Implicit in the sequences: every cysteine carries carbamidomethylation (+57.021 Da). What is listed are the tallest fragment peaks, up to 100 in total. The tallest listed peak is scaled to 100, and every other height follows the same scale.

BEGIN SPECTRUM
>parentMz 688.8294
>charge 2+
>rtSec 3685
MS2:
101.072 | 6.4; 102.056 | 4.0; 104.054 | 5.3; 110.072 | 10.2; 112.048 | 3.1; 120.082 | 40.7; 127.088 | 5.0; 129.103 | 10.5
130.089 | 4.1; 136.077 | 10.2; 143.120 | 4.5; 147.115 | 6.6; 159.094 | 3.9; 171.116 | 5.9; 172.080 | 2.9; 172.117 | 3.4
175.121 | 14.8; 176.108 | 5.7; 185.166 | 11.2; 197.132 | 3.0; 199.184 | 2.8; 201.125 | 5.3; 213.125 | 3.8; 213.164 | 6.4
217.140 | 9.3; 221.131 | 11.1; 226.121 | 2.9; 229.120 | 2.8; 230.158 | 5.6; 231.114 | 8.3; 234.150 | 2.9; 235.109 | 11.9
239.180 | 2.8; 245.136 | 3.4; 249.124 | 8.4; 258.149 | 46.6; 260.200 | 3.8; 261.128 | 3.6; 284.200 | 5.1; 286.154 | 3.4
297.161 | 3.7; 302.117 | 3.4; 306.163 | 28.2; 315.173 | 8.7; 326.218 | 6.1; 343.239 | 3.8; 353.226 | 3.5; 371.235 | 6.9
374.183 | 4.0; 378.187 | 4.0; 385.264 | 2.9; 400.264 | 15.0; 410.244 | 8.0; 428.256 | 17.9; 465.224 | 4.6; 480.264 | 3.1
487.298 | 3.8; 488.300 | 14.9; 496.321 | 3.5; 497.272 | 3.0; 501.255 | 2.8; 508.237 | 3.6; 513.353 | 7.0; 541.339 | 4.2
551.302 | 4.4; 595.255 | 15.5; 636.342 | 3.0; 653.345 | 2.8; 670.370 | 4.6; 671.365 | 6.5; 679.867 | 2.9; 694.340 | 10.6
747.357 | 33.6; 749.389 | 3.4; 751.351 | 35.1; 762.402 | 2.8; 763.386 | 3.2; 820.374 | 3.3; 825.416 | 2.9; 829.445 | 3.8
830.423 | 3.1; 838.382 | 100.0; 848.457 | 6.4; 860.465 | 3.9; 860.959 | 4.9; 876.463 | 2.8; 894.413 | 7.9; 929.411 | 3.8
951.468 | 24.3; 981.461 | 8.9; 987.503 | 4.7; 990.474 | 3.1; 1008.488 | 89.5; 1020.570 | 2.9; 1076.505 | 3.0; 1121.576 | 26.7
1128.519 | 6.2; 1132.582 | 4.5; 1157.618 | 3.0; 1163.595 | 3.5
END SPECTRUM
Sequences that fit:
#1 FTFSFPCQQSK 0.80
Fragment annotation: 147.115 [y1] | 234.150 [y2] | 747.357 [y6] | 374.183 [y6 2+] | 981.461 [y8] | 1128.519 [y9] | 249.124 [b2] | 129.103 [y1-H2O] | 130.089 [y1-NH3] | 231.114 [b2-H2O] | 378.187 [b3-H2O] | 465.224 [b4-H2O] | 221.131 [a2] | 101.072 [immonium Q] | 120.082 [immonium F]

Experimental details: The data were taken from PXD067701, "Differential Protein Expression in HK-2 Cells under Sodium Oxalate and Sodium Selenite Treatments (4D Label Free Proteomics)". Sample organism: Homo sapiens. Recorded for this sample: strain: HK-2; material: cells; treatment: sodium oxalate. Enzyme used for proteolysis: trypsin. Mass spectrometer: Q Exactive. Fragmentation method: HCD.